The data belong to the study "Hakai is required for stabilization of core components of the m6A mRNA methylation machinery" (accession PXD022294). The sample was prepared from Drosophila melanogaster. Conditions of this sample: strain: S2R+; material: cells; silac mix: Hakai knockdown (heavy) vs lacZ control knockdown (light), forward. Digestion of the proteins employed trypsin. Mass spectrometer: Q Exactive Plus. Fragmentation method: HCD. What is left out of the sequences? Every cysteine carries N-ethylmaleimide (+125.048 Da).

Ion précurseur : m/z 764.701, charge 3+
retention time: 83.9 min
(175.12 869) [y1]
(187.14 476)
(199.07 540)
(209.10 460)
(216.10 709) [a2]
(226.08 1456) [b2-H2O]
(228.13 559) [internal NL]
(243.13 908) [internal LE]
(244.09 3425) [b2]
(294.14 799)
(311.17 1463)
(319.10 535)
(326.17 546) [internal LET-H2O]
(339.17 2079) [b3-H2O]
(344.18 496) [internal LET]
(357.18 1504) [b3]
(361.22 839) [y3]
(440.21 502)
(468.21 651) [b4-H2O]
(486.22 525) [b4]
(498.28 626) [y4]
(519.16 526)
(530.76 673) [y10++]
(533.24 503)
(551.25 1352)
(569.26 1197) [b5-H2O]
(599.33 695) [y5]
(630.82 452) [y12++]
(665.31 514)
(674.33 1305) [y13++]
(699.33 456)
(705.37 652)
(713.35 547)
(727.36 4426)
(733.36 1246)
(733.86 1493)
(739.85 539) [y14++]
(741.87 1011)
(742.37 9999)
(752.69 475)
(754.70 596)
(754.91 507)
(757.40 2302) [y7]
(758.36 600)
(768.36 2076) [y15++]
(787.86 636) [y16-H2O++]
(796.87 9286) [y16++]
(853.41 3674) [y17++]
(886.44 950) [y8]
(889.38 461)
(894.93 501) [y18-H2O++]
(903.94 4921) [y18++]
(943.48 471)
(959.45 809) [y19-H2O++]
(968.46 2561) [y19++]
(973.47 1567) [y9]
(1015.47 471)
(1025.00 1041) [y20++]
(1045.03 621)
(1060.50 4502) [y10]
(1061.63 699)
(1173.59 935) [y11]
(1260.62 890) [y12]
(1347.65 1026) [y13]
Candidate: ENLETLGGMSSISSEGTTHSVR
Confidence: confident, 99%
Lower-ranked matches: none found
PTMs: none
Chemical formula: C92H154N28O38S
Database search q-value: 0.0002
Neutral mass: 2291.081 Da